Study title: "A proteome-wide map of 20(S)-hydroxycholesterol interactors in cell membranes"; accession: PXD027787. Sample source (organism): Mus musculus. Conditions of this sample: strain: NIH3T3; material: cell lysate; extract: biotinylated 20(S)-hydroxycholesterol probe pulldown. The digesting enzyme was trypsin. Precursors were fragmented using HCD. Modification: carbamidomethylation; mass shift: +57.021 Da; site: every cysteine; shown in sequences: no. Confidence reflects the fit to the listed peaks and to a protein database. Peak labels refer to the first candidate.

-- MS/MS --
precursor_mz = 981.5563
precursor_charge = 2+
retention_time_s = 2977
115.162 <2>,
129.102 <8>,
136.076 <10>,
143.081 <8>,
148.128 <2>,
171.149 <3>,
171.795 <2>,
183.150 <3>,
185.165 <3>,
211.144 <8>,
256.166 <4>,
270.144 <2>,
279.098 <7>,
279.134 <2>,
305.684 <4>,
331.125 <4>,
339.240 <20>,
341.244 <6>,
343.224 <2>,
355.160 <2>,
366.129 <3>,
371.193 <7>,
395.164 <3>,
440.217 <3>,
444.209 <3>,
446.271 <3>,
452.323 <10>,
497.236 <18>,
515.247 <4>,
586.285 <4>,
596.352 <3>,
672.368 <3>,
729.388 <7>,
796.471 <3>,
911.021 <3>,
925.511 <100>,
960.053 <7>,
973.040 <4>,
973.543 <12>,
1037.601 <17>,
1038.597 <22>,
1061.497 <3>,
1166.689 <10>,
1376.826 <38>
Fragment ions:
- y9, 925.51
- y13, 1376.83
- y10, 1038.60
- PIK internal, 339.24
- b5-H2O, 497.24
- b10, 1037.60
- y11, 1166.69
- PIKI internal, 452.32
- b1, 143.08
- PI internal, 211.14
- b3, 371.19
- y7, 729.39
- DSGA internal, 331.13
- b5, 515.25
- p-NH3 2+, 973.04
- b6, 586.29
- b2, 256.17
- PI-CO internal, 183.15
- y6, 672.37
- y4, 446.27
- b4-H2O, 440.22
Peptide matches: {"(+43.01)-VLDSGAPIKIPVGPETLGR": "90%"}
PTMs: carbamylation on the N-terminus
Formula: C87H148N24O27
Calculated mass: 1961.0946 Da
Explained intensity: 75%
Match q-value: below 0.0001
Protein: ATP synthase F(1) complex catalytic subunit beta, mitochondrial (Atp5f1b, P56480)
Position in protein: 125-143
Residues the ladder does not order: S4-G5, P7-I8, P11-V12, P14-E15, T16-R19